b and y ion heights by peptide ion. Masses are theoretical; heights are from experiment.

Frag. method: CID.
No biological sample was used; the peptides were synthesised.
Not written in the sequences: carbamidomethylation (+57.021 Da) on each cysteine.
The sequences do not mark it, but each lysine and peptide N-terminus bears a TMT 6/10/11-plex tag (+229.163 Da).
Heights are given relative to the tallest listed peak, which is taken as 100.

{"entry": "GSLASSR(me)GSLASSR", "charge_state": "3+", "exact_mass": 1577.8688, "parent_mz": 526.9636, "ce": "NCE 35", "ms2": [
  {"mz": 175.119, "intensity": 17, "annotation": "y1"},
  {"mz": 210.614, "intensity": 2, "annotation": "y4(2+)"},
  {"mz": 262.151, "intensity": 4, "annotation": "y2"},
  {"mz": 267.156, "intensity": 3, "annotation": "y5(2+)"},
  {"mz": 287.192, "intensity": 4, "annotation": "b1"},
  {"mz": 310.672, "intensity": 1, "annotation": "y6(2+)"},
  {"mz": 339.182, "intensity": 2, "annotation": "y7(2+)"},
  {"mz": 349.183, "intensity": 16, "annotation": "y3"},
  {"mz": 374.224, "intensity": 11, "annotation": "b2"},
  {"mz": 420.220, "intensity": 25, "annotation": "y4"},
  {"mz": 424.241, "intensity": 8, "annotation": "y8(2+)"},
  {"mz": 451.766, "intensity": 33, "annotation": "b7(2+)"},
  {"mz": 467.757, "intensity": 11, "annotation": "y9(2+)"},
  {"mz": 480.277, "intensity": 9, "annotation": "b8(2+)"},
  {"mz": 487.308, "intensity": 37, "annotation": "b3"},
  {"mz": 511.273, "intensity": 67, "annotation": "y10(2+)"},
  {"mz": 533.304, "intensity": 12, "annotation": "y5"},
  {"mz": 546.791, "intensity": 7, "annotation": "y11(2+)"},
  {"mz": 558.345, "intensity": 39, "annotation": "b4"},
  {"mz": 580.335, "intensity": 33, "annotation": "b10(2+)"},
  {"mz": 603.333, "intensity": 13, "annotation": "y12(2+)"},
  {"mz": 615.854, "intensity": 65, "annotation": "b11(2+)"},
  {"mz": 620.336, "intensity": 31, "annotation": "y6"},
  {"mz": 645.377, "intensity": 52, "annotation": "b5"},
  {"mz": 646.849, "intensity": 25, "annotation": "y13(2+)"},
  {"mz": 659.370, "intensity": 100, "annotation": "b12(2+)"},
  {"mz": 677.358, "intensity": 84, "annotation": "y7"},
  {"mz": 702.886, "intensity": 81, "annotation": "b13(2+)"},
  {"mz": 732.409, "intensity": 26, "annotation": "b6"},
  {"mz": 847.474, "intensity": 3, "annotation": "y8"}
]}

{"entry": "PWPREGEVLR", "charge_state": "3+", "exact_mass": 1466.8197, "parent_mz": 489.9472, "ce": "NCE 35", "ms2": [
  {"mz": 175.119, "intensity": 25, "annotation": "y1"},
  {"mz": 258.661, "intensity": 2, "annotation": "y4(2+)"},
  {"mz": 287.171, "intensity": 3, "annotation": "y5(2+)"},
  {"mz": 288.203, "intensity": 9, "annotation": "y2"},
  {"mz": 327.223, "intensity": 3, "annotation": "b1"},
  {"mz": 351.693, "intensity": 2, "annotation": "y6(2+)"},
  {"mz": 383.732, "intensity": 31, "annotation": "b4(2+)"},
  {"mz": 387.271, "intensity": 26, "annotation": "y3"},
  {"mz": 429.743, "intensity": 4, "annotation": "y7(2+)"},
  {"mz": 448.253, "intensity": 21, "annotation": "b5(2+)"},
  {"mz": 476.764, "intensity": 19, "annotation": "b6(2+)"},
  {"mz": 478.270, "intensity": 31, "annotation": "y8(2+)"},
  {"mz": 513.302, "intensity": 49, "annotation": "b2"},
  {"mz": 516.314, "intensity": 8, "annotation": "y4"},
  {"mz": 541.285, "intensity": 100, "annotation": "b7(2+)"},
  {"mz": 571.309, "intensity": 11, "annotation": "y9(2+)"},
  {"mz": 573.336, "intensity": 40, "annotation": "y5"},
  {"mz": 590.819, "intensity": 94, "annotation": "b8(2+)"},
  {"mz": 610.355, "intensity": 13, "annotation": "b3"},
  {"mz": 647.361, "intensity": 79, "annotation": "b9(2+)"},
  {"mz": 702.378, "intensity": 29, "annotation": "y6"},
  {"mz": 766.456, "intensity": 1, "annotation": "b4"},
  {"mz": 895.499, "intensity": 2, "annotation": "b5"},
  {"mz": 1081.563, "intensity": 2, "annotation": "b7"},
  {"mz": 1180.631, "intensity": 5, "annotation": "b8"}
]}

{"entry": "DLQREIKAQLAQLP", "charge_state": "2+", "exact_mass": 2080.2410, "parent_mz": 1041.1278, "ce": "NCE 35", "ms2": [
  {"mz": 345.197, "intensity": 2, "annotation": "b1"},
  {"mz": 458.281, "intensity": 2, "annotation": "b2"},
  {"mz": 586.340, "intensity": 2, "annotation": "b3"},
  {"mz": 670.411, "intensity": 2, "annotation": "y10(2+)"},
  {"mz": 671.416, "intensity": 2, "annotation": "b7(2+)"},
  {"mz": 706.935, "intensity": 4, "annotation": "b8(2+)"},
  {"mz": 740.430, "intensity": 1, "annotation": "y7"},
  {"mz": 748.462, "intensity": 1, "annotation": "y11(2+)"},
  {"mz": 770.964, "intensity": 11, "annotation": "b9(2+)"},
  {"mz": 812.491, "intensity": 4, "annotation": "y12(2+)"},
  {"mz": 827.506, "intensity": 9, "annotation": "b10(2+)"},
  {"mz": 863.025, "intensity": 17, "annotation": "b11(2+)"},
  {"mz": 869.033, "intensity": 14, "annotation": "y13(2+)"},
  {"mz": 871.484, "intensity": 7, "annotation": "b5"},
  {"mz": 927.054, "intensity": 59, "annotation": "b12(2+)"},
  {"mz": 983.596, "intensity": 100, "annotation": "b13(2+)"},
  {"mz": 984.568, "intensity": 14, "annotation": "b6"},
  {"mz": 1097.688, "intensity": 3, "annotation": "y8"},
  {"mz": 1210.772, "intensity": 2, "annotation": "y9"},
  {"mz": 1339.815, "intensity": 1, "annotation": "y10"},
  {"mz": 1341.825, "intensity": 1, "annotation": "b7"},
  {"mz": 1412.863, "intensity": 2, "annotation": "b8"},
  {"mz": 1540.921, "intensity": 1, "annotation": "b9"},
  {"mz": 1725.042, "intensity": 2, "annotation": "b11"},
  {"mz": 1737.058, "intensity": 2, "annotation": "y13"}
]}